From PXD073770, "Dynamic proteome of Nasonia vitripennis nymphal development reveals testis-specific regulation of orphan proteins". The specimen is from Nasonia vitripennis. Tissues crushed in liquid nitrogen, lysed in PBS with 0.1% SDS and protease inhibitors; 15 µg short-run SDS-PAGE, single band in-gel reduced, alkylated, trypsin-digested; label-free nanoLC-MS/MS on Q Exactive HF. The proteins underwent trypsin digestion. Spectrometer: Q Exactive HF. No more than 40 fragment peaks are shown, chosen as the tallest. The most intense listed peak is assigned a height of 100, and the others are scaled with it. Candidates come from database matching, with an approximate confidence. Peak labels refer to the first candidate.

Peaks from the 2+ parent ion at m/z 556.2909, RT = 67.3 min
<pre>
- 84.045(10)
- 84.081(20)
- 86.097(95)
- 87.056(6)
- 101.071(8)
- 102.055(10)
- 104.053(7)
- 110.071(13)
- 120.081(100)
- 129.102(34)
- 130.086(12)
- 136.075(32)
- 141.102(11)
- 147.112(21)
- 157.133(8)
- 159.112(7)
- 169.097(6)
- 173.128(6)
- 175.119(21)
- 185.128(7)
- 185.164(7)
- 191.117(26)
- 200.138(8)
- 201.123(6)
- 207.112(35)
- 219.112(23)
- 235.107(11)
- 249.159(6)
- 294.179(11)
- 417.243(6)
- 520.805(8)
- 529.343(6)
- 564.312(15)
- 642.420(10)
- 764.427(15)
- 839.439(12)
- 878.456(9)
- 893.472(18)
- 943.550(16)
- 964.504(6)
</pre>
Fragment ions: {"175.12": "y1 +R", "417.24": "y3 +LE", "564.31": "y4 +F", "764.43": "y6 +SI", "893.47": "y7 +E", "964.50": "y8 +A", "219.11": "b2 +FA", "191.12": "a2", "173.13": "internal SI-CO", "201.12": "internal SI", "84.05": "immonium E-H2O", "86.10": "immonium L/I", "102.06": "immonium E", "120.08": "immonium F"}
Suggested sequence: FAESIFLER
Confidence: almost certain, 99%
PTMs: none; Molecular formula: C52H78N12O15; Mass error: -3.3 ppm; Source protein: Phospholipid/glycerol acyltransferase domain-containing protein (100123561, A0A7M7HBF2); Residues: 140-148; Species: Nasonia vitripennis; Neutral mass: 1110.567 Da